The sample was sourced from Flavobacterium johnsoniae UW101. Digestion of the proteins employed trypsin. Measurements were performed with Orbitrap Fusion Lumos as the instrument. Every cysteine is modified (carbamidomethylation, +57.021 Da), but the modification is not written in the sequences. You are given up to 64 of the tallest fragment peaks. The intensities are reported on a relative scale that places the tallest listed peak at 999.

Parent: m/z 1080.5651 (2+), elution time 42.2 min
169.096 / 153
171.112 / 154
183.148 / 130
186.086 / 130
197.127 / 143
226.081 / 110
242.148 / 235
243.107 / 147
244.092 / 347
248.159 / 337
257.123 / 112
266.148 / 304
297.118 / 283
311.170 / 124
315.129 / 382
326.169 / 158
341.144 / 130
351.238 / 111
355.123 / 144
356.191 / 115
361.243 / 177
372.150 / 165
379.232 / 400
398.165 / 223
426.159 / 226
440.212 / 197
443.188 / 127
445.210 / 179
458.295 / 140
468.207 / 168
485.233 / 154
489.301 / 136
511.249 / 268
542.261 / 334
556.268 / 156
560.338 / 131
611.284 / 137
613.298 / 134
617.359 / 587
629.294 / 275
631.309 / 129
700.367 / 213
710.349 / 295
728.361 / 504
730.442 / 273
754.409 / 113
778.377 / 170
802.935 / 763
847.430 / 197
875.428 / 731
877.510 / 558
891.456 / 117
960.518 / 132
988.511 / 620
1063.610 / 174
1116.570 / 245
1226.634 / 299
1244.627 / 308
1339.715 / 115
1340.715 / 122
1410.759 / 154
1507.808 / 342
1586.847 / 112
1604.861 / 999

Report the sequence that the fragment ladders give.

Precursor at m/z 1080.5651 and 2+, hence neutral mass 2159.116 Da.

y ladder, starting at 19.018 for water plus a proton, read from the C-terminus:
y2 248.159: +229.141 = a gap (could be K + T, in either order)
y3 361.243: +113.084 = L/I
y4 489.301: +128.058 = Q
y5 560.338: +71.037 = A
y6 617.359: +57.021 = G
y7 730.442: +113.083 = L/I
y8 877.510: +147.068 = F
y10 1063.610: +186.100 = a gap (could be S + V, in either order)
y11 1226.634: +163.024 = M(+31.99)
y12 1339.715: +113.081 = L/I
y13 1410.759: +71.044 = A
y14 1507.808: +97.049 = P
y15 1604.861: +97.053 = P
From the last y ion up to MH+: 555.26 = a gap, not read here

b series from the N-terminal end, starting value H+ (1.007):
b2 171.112: +170.105 = a gap (could be A + V, or G + L/I, in either order)
b3 242.148: +71.036 = A
b4 356.191: +114.043 = N
b5 485.233: +129.042 = E
b6 556.268: +71.035 = A

From these steps alone: [170.105]ANEAPPALM[Dioxidation][186.100]FLGAQL[229.141]. I and L are not distinguished.

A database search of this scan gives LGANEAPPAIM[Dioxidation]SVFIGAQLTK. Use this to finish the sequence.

LG accounts for the 170.105 gap (calc. 170.106).
SV accounts for the 186.100 gap (calc. 186.100).
TK accounts for the 229.141 gap (calc. 229.143).
The peptide's calculated mass is 2159.130 Da.

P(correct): 90%
What each peak is: b2 171.112 | b3 242.148 | internal GAN 243.107 | y2 248.159 | internal GAQ 257.123 | internal APP 266.148 | internal ANE-18 297.118 | internal ANE 315.129 | b4 356.191 | y3 361.243 | internal GANE 372.150 | internal PPAI 379.232 | internal PAIM[Dioxidation] 445.210 | b5-17 468.207 | b5 485.233 | y4 489.301 | internal PPAIM[Dioxidation] 542.261 | b6 556.268 | y5 560.338 | y6 617.359 | internal PPAIM[Dioxidation]S 629.294 | internal PAIM[Dioxidation]SV 631.309 | y7 730.442 | y14(2+) 754.409 | y15(2+) 802.935 | y8 877.510 | y10 1063.610 | y11 1226.634 | y12 1339.715 | y12 M+1 1340.715 | y13 1410.759 | y14 1507.808 | y15-18 1586.847 | y15 1604.861